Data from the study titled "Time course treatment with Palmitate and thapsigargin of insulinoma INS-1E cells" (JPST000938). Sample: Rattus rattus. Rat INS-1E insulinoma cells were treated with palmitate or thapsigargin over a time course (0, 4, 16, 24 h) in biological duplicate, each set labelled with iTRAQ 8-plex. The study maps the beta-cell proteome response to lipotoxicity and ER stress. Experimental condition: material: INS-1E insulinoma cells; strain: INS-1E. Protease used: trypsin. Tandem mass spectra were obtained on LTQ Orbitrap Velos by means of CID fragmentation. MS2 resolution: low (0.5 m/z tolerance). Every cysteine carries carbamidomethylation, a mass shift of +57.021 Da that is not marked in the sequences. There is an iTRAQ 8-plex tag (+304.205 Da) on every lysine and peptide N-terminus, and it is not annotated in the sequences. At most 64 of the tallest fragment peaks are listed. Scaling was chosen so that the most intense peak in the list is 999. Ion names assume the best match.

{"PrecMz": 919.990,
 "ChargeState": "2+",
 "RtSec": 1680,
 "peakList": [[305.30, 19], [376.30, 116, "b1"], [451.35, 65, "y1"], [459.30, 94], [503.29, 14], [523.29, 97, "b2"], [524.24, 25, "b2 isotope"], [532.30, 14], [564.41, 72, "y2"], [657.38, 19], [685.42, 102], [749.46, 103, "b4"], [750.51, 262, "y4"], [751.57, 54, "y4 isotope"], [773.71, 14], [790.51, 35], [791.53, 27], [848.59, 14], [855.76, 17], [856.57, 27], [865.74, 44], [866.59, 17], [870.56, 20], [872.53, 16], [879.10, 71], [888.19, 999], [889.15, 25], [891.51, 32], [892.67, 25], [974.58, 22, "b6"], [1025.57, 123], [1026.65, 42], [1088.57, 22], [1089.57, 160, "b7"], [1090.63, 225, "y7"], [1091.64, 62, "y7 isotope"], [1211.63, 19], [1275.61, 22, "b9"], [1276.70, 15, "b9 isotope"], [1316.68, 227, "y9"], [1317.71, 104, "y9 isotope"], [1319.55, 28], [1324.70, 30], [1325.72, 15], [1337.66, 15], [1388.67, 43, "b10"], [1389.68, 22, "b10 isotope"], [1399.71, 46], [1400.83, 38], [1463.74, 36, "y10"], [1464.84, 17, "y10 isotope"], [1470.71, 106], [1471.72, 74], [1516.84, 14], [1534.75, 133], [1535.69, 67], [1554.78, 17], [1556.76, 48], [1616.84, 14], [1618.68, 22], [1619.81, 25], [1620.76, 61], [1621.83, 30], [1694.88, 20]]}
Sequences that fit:
1. AM[Oxidation]PEPQDGELK (near certain, 99%)
Chemical formula: C65[13C]14H131N19[15N]2O26S
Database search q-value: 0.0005
Source protein: Vesicle amine transport 1-like (Vat1l, M0R3N4)